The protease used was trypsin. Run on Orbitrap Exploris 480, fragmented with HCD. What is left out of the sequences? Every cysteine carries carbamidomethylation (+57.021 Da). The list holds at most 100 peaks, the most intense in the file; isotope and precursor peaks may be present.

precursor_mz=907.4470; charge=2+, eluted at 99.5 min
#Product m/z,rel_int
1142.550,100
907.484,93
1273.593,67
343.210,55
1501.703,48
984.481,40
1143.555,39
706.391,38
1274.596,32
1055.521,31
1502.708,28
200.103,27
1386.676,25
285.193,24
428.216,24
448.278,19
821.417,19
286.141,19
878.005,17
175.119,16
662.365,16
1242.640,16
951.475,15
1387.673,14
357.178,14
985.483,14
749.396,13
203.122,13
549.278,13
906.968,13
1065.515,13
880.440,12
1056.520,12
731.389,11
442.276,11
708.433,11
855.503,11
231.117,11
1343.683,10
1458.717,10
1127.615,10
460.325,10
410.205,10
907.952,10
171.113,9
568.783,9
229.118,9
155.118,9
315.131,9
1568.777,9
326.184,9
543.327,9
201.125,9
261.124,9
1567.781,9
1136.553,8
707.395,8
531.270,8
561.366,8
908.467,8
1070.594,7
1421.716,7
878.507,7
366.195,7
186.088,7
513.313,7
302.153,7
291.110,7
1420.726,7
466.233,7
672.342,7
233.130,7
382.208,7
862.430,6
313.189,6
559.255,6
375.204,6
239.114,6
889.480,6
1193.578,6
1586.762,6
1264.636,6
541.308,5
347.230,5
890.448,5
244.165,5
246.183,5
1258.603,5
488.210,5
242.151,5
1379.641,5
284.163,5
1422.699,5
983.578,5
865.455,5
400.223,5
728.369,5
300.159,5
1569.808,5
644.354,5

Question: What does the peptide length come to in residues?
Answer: 17 residues.

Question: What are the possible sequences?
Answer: AAGIDLMSAYDYTVPAR
Estimated confidence: confident, 99%
Alternative assignments: none

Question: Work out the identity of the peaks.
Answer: y(1)+ at 175.119; y(3)+ at 343.210; y(4)+ at 442.276; y(5)+ at 543.327; y(6)+ at 706.391; y(7)+ at 821.417; y(8)+ at 984.481; y(9)+ at 1055.521; y(10)+ at 1142.550; y(11)+ at 1273.593; y(12)+ at 1386.676; y(13)+ at 1501.703; b(3)+ at 200.103; b(4)+ at 313.189; b(5)+ at 428.216; b(7)+ at 672.342; y(3)-NH3+ at 326.184; b(5)-H2O+ at 410.205; a(4)+ at 285.193; a(5)+ at 400.223; internal-GI at 171.113; internal-TV at 201.125; internal-ID at 229.118; internal-AGI at 242.151; internal-GID at 286.141; internal-AGID at 357.178; y(6)+ 13C at 707.395; y(8)+ 13C at 985.483; y(9)+ 13C at 1056.520; y(10)+ 13C at 1143.555; y(11)+ 13C at 1274.596; y(12)+ 13C at 1387.673; y(13)+ 13C at 1502.708

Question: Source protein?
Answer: Deoxyuridine 5'-triphosphate nucleotidohydrolase (101741979, A0A8R2ALK9), residues 28 to 44.

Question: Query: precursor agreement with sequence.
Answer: m/z (calc) = 907.4431; error = +4.3 ppm.

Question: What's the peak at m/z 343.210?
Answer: m/z 343.210 = y(3)+; the last 3 residues (PAR), charge 1+.

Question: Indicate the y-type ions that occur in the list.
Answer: y1, y3, y4, y5, y6, y7, y8, y9, y10, y11, y12 and y13.